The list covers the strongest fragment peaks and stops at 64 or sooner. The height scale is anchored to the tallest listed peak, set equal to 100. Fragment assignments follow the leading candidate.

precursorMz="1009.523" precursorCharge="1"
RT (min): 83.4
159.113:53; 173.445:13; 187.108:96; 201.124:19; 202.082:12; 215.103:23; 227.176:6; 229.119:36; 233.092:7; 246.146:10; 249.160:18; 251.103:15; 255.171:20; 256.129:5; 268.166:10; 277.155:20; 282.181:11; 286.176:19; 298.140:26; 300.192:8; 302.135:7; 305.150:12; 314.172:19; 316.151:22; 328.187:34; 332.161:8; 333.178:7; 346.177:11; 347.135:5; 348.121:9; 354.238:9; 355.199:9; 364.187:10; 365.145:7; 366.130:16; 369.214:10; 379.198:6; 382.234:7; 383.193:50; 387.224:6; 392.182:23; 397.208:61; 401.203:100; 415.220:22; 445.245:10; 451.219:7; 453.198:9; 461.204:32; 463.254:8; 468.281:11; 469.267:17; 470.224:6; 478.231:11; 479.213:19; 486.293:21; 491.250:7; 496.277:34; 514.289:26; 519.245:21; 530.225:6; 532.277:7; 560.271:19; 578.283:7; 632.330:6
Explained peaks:
y2: 246.146
y3: 333.178
b2: 187.108
b3: 286.176
b4: 401.203
b5: 514.289
y4-H2O: 478.231
y4-NH3: 479.213
b4-H2O: 383.193
b5-H2O: 496.277
a2: 159.113
a5: 486.293
int. VVD: 314.172
int. VDL: 328.187
int. LYS-H2O: 346.177
int. YSN-H2O: 347.135
int. LYS: 364.187
int. YSN: 365.145
int. DLY: 392.182
int. VDLY: 491.250
Possible identities:
* SVVDLYSNL [0.99]
Bonds covered: 6 of 8
Organism: Homo sapiens
Measured neutral mass: 1008.516 Da
Order taken from the database: S1-V2, N8-L9

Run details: Species: Homo sapiens. Peptides analyzed as is, no protease digest. Acquired on Orbitrap Fusion.